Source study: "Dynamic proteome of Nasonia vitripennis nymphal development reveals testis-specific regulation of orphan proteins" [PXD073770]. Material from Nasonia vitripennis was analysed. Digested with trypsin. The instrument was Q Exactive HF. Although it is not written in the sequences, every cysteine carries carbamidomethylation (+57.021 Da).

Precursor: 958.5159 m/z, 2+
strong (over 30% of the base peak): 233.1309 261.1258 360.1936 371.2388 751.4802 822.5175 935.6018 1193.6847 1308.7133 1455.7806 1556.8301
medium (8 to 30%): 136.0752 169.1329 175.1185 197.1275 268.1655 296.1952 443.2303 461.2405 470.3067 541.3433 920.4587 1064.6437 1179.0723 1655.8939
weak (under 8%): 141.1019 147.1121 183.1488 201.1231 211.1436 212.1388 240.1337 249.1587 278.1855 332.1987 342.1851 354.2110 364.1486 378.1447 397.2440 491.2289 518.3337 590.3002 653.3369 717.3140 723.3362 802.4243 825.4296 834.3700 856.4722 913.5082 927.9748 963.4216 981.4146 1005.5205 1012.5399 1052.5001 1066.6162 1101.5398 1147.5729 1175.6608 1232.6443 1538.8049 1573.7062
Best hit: M[+15.9949]LVTFDEELAPLAVPVR (confidence 0.99)
Modified residues: oxidation on M1 | Formula: C87H142N20O26S | Error: +2.5 ppm | Explained intensity: 84% | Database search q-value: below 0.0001 | Source protein: 26S proteasome non-ATPase regulatory subunit 2 (100121377, A0A7M7GEY0) | Position in protein: 815-831 | Taxon: Nasonia vitripennis | Order not fixed by the main ion series: M1-L2, P11-L12, P15-V16
Labelled peaks:
175.1185 y1
371.2388 y3
470.3067 y4
541.3433 y5
751.4802 y7
822.5175 y8
935.6018 y9
1064.6437 y10
1193.6847 y11
1308.7133 y12
1455.7806 y13
1556.8301 y14
1655.8939 y15
261.1258 b2
360.1936 b3
461.2405 b4
723.3362 b6
981.4146 b8
354.2110 y3-NH3
1538.8049 y14-H2O
197.1275 b2-CH4SO
296.1952 b3-CH4SO
342.1851 b3-H2O
397.2440 b4-CH4SO
443.2303 b4-H2O
590.3002 b5-H2O
834.3700 b7-H2O
1101.5398 b10-CH4SO
233.1309 a2
332.1987 a3
183.1488 int(PL-CO)
201.1231 int(VT)
211.1436 int(PL)
268.1655 int(AVP)
364.1486 int(TFD)